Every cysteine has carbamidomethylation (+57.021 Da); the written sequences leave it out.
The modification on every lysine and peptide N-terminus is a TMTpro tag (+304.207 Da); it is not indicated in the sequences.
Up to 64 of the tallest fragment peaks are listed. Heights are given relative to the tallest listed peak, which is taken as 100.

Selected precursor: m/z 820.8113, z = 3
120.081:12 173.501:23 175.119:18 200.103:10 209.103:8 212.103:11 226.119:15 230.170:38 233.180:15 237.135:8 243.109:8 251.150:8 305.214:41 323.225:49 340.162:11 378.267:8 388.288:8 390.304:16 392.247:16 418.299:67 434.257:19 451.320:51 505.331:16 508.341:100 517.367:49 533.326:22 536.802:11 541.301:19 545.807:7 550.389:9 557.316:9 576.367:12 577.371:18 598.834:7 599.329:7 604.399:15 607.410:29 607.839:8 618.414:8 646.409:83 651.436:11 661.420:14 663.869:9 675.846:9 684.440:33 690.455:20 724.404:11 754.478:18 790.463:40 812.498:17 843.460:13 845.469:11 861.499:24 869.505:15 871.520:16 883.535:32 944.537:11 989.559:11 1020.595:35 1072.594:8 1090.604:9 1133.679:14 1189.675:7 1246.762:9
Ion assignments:
175.119,y1 +R
684.440,y6
812.498,y7 +Q
883.535,y8 +A
1020.595,y9 +H
1133.679,y10 +L
1246.762,y11 +L
418.299,b1 +L
517.367,b2 +V
646.409,b3 +E
871.520,b5 +PQ
390.304,a1
618.414,a3
340.162,internal-PQN
305.214,intact tag
Sequence: LVEPQNQTLLHAQPIVSIR [high]
Mods: only the fixed ones | Calculated mass: 2459.4185 Da | Precursor error: -2.6 ppm | Intensity explained: 35% | From protein: Amyloid beta precursor protein binding family B member 1 (Apbb1, P46933) | Residues: 434-452 | Observed mass: 2459.412 Da | Stretches of unproven order: P4-Q5, N6-T8, P14-I18

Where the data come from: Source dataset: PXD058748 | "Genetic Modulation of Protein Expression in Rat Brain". The material is from Rattus norvegicus. Recorded for this sample: material: whole brain. Proteins were digested with trypsin. Fragmentation by HCD; spectra measured on Orbitrap Fusion.